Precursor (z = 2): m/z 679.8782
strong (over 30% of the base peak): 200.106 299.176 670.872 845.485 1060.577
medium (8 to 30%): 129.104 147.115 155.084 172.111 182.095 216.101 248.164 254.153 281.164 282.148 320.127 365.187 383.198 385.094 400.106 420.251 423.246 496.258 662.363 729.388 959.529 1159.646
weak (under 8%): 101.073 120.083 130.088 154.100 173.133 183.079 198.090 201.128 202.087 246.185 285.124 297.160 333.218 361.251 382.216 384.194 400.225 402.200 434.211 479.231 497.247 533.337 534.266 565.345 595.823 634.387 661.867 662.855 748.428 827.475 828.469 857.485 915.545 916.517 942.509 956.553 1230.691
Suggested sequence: QAVTNPNTISSVK
Certainty: 0.99
Close rivals: -
Monoisotopic mass: 1357.7201 Da | Matched intensity: 73% | Bond coverage: 12 of 12 | Protein match: Chaperone protein DnaK (dnaK, A0AAW9JWT8) | Organism: Carnobacterium maltaromaticum | Measured neutral mass: 1357.742 Da
Fragment assignments: a1 (101.073), y1-18 (129.104), y1-17 (130.088), y1 (147.115), a2 (172.111), VT-28 internal (173.133), b2-18 (182.095), b2-17 (183.079), TN-18 internal (198.090), b2 (200.106), VT internal (201.128), TN internal (216.101), y2 (246.185), b3-18 (281.164), b3-17 (282.148), b3 (299.176), y3 (333.218), b4-18 (382.216), b4-17 (383.198), b4 (400.225), y4 (420.251), y8^2+ (423.246), b5-18 (496.258), b5-17 (497.247), y5 (533.337), y6 (634.387), prec-18^2+ (670.872), y7 (748.428), y8-18 (827.475), y8 (845.485), y9-17 (942.509), y9 (959.529), y10 (1060.577), y11 (1159.646), y12 (1230.691)

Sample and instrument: Conditions of this sample: material: bacterial cells; medium: meat simulation medium; time: exponential growth phase. The sample was digested using trypsin. Instrument: Q Exactive HF-X, HCD.